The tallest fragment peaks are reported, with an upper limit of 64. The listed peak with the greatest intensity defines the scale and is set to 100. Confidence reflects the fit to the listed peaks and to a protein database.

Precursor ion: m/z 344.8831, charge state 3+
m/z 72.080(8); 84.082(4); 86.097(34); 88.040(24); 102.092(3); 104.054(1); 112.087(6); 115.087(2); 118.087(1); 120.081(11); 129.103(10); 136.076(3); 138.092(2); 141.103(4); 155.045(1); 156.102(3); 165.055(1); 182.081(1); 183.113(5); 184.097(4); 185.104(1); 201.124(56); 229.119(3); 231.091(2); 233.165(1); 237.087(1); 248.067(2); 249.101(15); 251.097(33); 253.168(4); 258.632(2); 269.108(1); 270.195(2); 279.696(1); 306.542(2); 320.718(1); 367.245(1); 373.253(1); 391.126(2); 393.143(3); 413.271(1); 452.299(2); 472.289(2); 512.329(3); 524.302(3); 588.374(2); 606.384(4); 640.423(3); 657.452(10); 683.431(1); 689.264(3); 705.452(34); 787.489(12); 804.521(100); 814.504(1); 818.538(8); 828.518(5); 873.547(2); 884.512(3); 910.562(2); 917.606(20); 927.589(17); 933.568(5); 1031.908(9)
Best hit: DLFKRRVV (confidence 0.99)
PTMs: none
Formula: C47H81N15O11
Calculated mass: 1031.6240 Da
Explained intensity: 58%
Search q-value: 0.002
Organism: Homo sapiens
Measured neutral mass: 1031.627 Da
Residues the ladder does not order: K4-R5, R6-V7
Ion assignments: 118.087 = y1, 373.253 = y3, 657.452 = y5, 804.521 = y6, 917.606 = y7, 306.542 = y7+++, 229.119 = b2, 512.329 = y4-NH3, 640.423 = y5-NH3, 320.718 = y5-NH3++, 787.489 = y6-NH3, 88.040 = a1, 201.124 = a2, 588.374 = int FKRR, 72.080 = V immonium, 84.082 = K-NH3 immonium, 86.097 = L/I immonium, 112.087 = R-NH3 immonium, 120.081 = F immonium

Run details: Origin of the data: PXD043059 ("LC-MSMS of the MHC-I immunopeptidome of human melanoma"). The sample originates from Homo sapiens. Recorded for this sample: extract: MHC class I immunoprecipitated peptides. Data were acquired on peptides that had not been treated with a protease. The experiment used orbitrap as its mass spectrometer.